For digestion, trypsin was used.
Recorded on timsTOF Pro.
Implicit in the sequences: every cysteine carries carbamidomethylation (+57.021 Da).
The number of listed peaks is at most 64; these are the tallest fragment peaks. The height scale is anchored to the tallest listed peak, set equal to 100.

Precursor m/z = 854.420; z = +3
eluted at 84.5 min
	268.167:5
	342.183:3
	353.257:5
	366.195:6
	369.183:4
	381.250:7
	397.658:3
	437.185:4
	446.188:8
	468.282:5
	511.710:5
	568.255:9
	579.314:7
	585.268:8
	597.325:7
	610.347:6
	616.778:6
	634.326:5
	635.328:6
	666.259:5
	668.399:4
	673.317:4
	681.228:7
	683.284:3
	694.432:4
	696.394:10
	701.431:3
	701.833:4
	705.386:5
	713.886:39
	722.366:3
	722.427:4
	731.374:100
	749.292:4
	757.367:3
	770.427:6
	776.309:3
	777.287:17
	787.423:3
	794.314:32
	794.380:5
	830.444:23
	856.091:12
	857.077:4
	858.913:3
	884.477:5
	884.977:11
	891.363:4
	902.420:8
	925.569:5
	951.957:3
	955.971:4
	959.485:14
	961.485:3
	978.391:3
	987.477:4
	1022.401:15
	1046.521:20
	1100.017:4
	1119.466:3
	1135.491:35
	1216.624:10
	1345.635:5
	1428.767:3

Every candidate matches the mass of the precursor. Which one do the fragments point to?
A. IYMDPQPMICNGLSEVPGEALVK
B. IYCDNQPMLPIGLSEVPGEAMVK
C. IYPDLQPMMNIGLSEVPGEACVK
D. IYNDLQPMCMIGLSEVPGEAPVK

B.

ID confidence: 99%
Identified fragments: 634.326 is y6, 731.374 is y7, 366.195 is y7²⁺, 830.444 is y8, 959.485 is y9, 1046.521 is y10, 1216.624 is y12, 713.886 is y14²⁺, 770.427 is y15²⁺, 884.477 is y17²⁺, 437.185 is b3, 666.259 is b5, 794.314 is b6, 891.363 is b7, 1022.401 is b8, 1135.491 is b9, 1345.635 is b11, 776.309 is b6-H2O, 777.287 is b6-NH3, 268.167 is int PIG, 342.183 is int PML, 381.250 is int LPIG, 468.282 is int PIGLS, 585.268 is int PGEAMV, 597.325 is int PIGLSE